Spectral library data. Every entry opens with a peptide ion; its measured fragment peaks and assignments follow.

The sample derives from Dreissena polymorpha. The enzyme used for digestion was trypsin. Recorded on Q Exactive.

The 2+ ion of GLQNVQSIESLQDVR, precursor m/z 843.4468
120.081: 1277
129.102: 3457
136.075: 1243
143.117: 2898 (a2)
159.091: 4602
171.112: 1409 (b2)
175.119: 5781 (y1)
213.254: 2225
242.149: 1714 (LQ internal)
243.109: 2113 (QN internal)
274.187: 7690 (y2)
283.140: 711
290.145: 2215
299.171: 1507 (b3)
342.176: 1378 (QNV internal)
354.176: 1520
371.193: 1308
372.189: 1203 (y3-NH3)
389.214: 1477 (y3)
467.260: 1832
495.254: 2610 (b5-NH3)
502.223: 3747
512.282: 2212 (b5)
717.389: 3537 (y6)
846.428: 4982 (y7)
870.364: 704
890.364: 1562
959.516: 3108 (y8)
960.505: 1236
1046.546: 8075 (y9)
1128.489: 1445
1156.603: 2341 (y10-H2O)
1157.583: 3845 (y10-NH3)
1174.606: 9770 (y10)
1201.530: 9999
1215.746: 1965
1243.504: 1417
1273.671: 3586 (y11)
1314.566: 1920
1387.711: 3198 (y12)
Confidence: firm

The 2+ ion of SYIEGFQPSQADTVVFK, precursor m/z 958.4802
136.076: 1560 (imm. Y)
147.113: 1404 (y1)
205.096: 788 (GF internal)
215.138: 644 (IE-CO internal)
223.107: 3916 (a2)
243.134: 1576 (IE internal)
251.103: 5292 (b2)
258.145: 407
276.132: 692 (FQ internal)
294.182: 1518 (y2)
295.140: 389 (QPS-H2O internal)
300.156: 1344 (IEG internal)
313.149: 807 (QPS internal)
364.186: 1318 (b3)
393.253: 1302 (y3)
462.194: 630
499.213: 1905 (PSQAD internal)
582.250: 879
584.237: 715
593.366: 1337 (y5)
600.260: 662 (PSQADT internal)
669.322: 718 (a6)
671.334: 655
681.319: 1393
697.314: 713 (b6)
699.334: 1205
708.389: 765 (y6)
779.422: 810 (y7)
780.401: 398
798.397: 1101
850.452: 676
994.514: 699 (y9)
1058.470: 680
1074.547: 382 (y10-NH3)
1091.573: 9999 (y10)
1126.558: 396
1201.601: 732 (y11-H2O)
1202.608: 1755 (y11-NH3)
1219.635: 570 (y11)
1423.719: 1625 (y13)
Confidence: firm

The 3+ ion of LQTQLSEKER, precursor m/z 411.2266
86.097: 9999 (imm. L/I)
101.071: 1589 (imm. Q)
102.055: 887 (imm. E)
104.053: 1127
110.071: 1720
119.081: 1205
120.081: 1698
129.102: 6000
130.086: 1343
131.118: 1914
143.118: 2110
147.113: 1413
167.081: 1072
175.118: 3847 (y1)
185.092: 983
195.076: 1054
196.144: 700
197.128: 1202
208.097: 669
212.103: 852 (QT-H2O internal)
214.285: 901
218.149: 663
230.113: 1826 (QT internal)
242.150: 735 (b2)
319.198: 725
323.135: 1151
341.145: 817
371.187: 746
432.256: 1454 (y3)
436.233: 859 (y7-H2O++)
436.731: 1400 (y7-NH3++)
495.764: 670 (y8++)
541.783: 719
542.277: 720
550.325: 1001
550.790: 817 (y9-H2O++)
551.275: 1244 (y9-NH3++)
561.301: 785 (y4)
648.332: 4521 (y5)
761.414: 3591 (y6)
Confidence: firm

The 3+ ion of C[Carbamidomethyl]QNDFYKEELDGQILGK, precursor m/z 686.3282
147.113: 2619 (y1)
159.092: 1741
175.087: 2315
175.119: 4897
178.065: 5341
181.061: 1855
204.134: 5952 (y2)
283.141: 1708
289.096: 2389 (b2)
301.114: 1816
317.218: 4143 (y3)
377.145: 1854
414.198: 2115
455.261: 1592
472.288: 8647
601.332: 3457
615.374: 2193
627.308: 1754
644.374: 2390
645.323: 1783
700.399: 5043
730.410: 3669 (y7)
740.398: 1565
757.454: 3269
758.403: 8124
815.425: 6728
828.494: 6469
843.495: 2331 (y8)
871.489: 4267
886.463: 4787
941.588: 2041
987.509: 3296
992.482: 1971
1040.520: 1827
1042.614: 2118
1058.547: 3379
1101.567: 2429
1129.659: 9999
1242.750: 2418
1243.735: 2479
Confidence: firm

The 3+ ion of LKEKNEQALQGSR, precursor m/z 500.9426
110.072: 1909
129.102: 9999
157.132: 438
175.119: 772 (y1)
214.230: 2014
240.134: 1267
319.173: 1858 (y3)
429.223: 436 (y4-H2O)
430.205: 688 (y4-NH3)
447.231: 5463 (y4)
560.315: 2868 (y5)
621.308: 445
631.354: 3127 (y6)
759.411: 748 (y7)
888.451: 616 (y8)
1002.496: 1698 (y9)
Confidence: firm

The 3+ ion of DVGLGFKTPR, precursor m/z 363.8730
84.081: 2776 (imm. K-NH3)
86.097: 9882 (imm. L/I)
88.040: 700 (a1)
120.081: 4040 (imm. F)
127.087: 1329
129.102: 4316
130.086: 679
136.076: 1847
142.086: 1518
143.118: 5234 (GL-CO internal)
147.113: 698
149.023: 3921
169.097: 815
169.133: 634
171.113: 911 (GL internal)
175.119: 2710 (y1)
177.102: 1478
183.113: 959
185.164: 604
187.108: 9999 (a2)
201.123: 1146
212.892: 894
228.134: 950 (GLG internal)
251.045: 1240
255.145: 566 (y2-NH3)
272.172: 1709 (y2)
288.202: 1227
294.182: 992
353.203: 1616 (y6++)
373.218: 1892 (y3)
387.271: 1100
409.746: 817 (y7++)
420.739: 787
438.258: 2323 (y8++)
485.282: 1643
496.263: 809
500.353: 1107
501.312: 2365 (y4)
648.380: 693 (y5)
705.403: 3513 (y6)
Confidence: firm